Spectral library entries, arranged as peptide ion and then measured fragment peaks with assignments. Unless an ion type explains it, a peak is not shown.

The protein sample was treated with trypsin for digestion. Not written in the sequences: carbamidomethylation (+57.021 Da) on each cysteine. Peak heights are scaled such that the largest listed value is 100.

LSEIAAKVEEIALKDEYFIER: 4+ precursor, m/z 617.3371
102.053	29	imm E
201.118	71	b2
312.156	38	b3-H2O
417.235	29	y3
606.814	23	y9²⁺
675.364	36	y17³⁺
713.061	22	y18³⁺
727.377	36	y5
756.079	36	y19³⁺
785.091	57	y20³⁺
856.427	45	y6
971.438	71	y7
1070.589	29	b10
1099.567	100	y8
1283.688	52	y10
Certainty: very high

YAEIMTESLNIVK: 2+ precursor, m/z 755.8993
86.099	15	imm L/I
136.078	31	imm Y
207.111	58	a2
231.099	12	TE internal
235.103	31	b2
314.177	27	AEI internal
336.169	15	a3
359.270	17	y3
364.148	77	b3
449.247	13	a4
473.305	15	y4
477.249	27	b4
673.439	21	y6
802.474	27	y7
838.389	9	b7
903.528	92	y8
1034.564	100	y9
1129.630	8	y10-H2O
1147.629	23	y10
1276.693	35	y11
Certainty: very high

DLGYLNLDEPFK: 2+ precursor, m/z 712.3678
201.115	100	a2
229.109	55	b2
286.132	42	b3
294.173	22	y2
391.223	38	y3
489.195	13	DEPF internal
502.272	25	y4-H2O
520.271	14	y4
617.299	9	y5-H2O
635.298	16	y5
748.407	19	y6
771.391	6	b7-H2O
862.443	13	y7
975.534	21	y8
1195.643	9	y10
Certainty: very high